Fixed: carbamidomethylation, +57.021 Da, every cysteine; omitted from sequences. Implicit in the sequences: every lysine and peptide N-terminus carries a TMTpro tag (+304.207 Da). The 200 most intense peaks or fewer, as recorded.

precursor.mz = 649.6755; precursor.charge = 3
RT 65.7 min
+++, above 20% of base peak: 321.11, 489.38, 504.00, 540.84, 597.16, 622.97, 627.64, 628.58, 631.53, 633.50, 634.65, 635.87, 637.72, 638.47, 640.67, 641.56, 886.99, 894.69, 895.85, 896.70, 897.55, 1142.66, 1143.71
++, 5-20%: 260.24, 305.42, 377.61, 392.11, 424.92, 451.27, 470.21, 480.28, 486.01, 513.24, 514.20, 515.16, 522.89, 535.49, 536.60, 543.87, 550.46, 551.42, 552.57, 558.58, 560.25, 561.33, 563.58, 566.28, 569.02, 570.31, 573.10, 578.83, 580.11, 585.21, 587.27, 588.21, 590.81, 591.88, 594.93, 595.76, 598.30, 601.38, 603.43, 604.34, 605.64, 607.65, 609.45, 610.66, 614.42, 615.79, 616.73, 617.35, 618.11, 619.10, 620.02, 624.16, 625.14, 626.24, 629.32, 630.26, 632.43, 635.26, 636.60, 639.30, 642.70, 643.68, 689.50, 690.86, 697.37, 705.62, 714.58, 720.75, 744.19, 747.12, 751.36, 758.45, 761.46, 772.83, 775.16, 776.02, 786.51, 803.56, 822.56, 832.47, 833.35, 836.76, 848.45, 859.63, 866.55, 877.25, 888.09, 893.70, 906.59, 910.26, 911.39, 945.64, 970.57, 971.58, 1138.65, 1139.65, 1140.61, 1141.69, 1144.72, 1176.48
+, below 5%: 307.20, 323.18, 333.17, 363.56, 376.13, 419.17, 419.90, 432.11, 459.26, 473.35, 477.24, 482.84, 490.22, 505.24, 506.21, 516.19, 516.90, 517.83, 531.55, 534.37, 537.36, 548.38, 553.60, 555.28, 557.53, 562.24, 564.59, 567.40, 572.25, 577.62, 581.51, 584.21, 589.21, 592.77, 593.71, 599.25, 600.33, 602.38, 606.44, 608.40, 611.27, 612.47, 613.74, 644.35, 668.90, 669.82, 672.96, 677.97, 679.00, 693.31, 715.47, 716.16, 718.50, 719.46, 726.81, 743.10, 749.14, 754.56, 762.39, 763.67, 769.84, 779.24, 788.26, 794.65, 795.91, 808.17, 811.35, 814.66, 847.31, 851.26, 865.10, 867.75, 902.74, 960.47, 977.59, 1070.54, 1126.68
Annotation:
m/z 761.46: y6
m/z 848.45: y7 +S
m/z 424.92: y7^2
m/z 977.59: y8 +E
m/z 489.38: y8^2
m/z 597.16: y10^2 +TD
m/z 513.24: b2 +AH
m/z 970.57: b6
m/z 550.46: b7^2 +E
m/z 886.99: b13^2
m/z 762.39: y6 M+1
m/z 971.58: b6 M+1
Matches: {"AHQITDESLESTRR": "good"}
Molecular formula: C74[13C]7H136N24[15N]2O29
Intensity explained: 8%
Cleavages seen: 6 of 13
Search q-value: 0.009
Protein: Synaptosomal-associated protein 23 (SNAP23, O00161)
Position in protein: 13-26
Species: Homo sapiens
Order not shown by the fragments: A1-H2, Q3-I4, T5-D6, L9-R13

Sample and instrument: The origin of the sample is Homo sapiens. Conditions of this sample: strain: HEK293A; material: cells; extract: streptavidin pulldown of biotinylated proteins; multiplexed conditions: Galphaq(Q209L)-TurboID, Galphaq(wild type)-TurboID, TurboID-CaaX control. The protease here was trypsin. Measured on Orbitrap Fusion (CID). Fragment masses are of low resolution, good to about 0.5 m/z.